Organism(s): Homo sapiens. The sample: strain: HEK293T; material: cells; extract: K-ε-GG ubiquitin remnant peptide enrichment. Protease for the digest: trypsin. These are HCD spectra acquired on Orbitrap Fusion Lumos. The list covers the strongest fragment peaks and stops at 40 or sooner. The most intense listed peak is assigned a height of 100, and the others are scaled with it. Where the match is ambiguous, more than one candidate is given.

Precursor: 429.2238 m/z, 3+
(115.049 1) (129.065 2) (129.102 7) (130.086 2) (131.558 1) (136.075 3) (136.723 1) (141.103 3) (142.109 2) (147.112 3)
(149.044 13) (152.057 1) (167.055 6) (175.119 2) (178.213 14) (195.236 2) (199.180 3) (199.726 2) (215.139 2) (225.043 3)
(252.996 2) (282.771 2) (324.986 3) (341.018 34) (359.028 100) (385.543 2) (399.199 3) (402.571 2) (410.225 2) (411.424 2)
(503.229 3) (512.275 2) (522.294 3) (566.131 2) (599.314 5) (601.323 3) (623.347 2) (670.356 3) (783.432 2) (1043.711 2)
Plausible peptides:
- MK(+114.04)ELASLHDK 0.90
PTMs: a diglycine remnant of ubiquitin on K2
Elemental formula: C54H92N16O18S
Mass error: -0.0 ppm
Bond coverage: 7 of 9
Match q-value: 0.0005
Protein's organism: Homo sapiens
Order not shown by the fragments: K2-E3, H8-D9
Fragment annotation:
(115.049 1)(n/a) (129.065 2)(n/a) (129.102 7)(y1-H2O+) (130.086 2)(y1-NH3+) (131.558 1)(n/a) (136.075 3)(n/a) (136.723 1)(n/a) (141.103 3)(n/a) (142.109 2)(n/a) (147.112 3)(y1+)
(149.044 13)(n/a) (152.057 1)(n/a) (167.055 6)(n/a) (175.119 2)(n/a) (178.213 14)(n/a) (195.236 2)(n/a) (199.180 3)(n/a) (199.726 2)(n/a) (215.139 2)(n/a) (225.043 3)(n/a)
(252.996 2)(n/a) (282.771 2)(n/a) (324.986 3)(n/a) (341.018 34)(n/a) (359.028 100)(n/a) (385.543 2)(y9+++) (399.199 3)(y3+) (402.571 2)(n/a) (410.225 2)(n/a) (411.424 2)(n/a)
(503.229 3)(b3+) (512.275 2)(y4+) (522.294 3)(n/a) (566.131 2)(n/a) (599.314 5)(y5+) (601.323 3)(n/a) (623.347 2)(n/a) (670.356 3)(y6+) (783.432 2)(y7+) (1043.711 2)(n/a)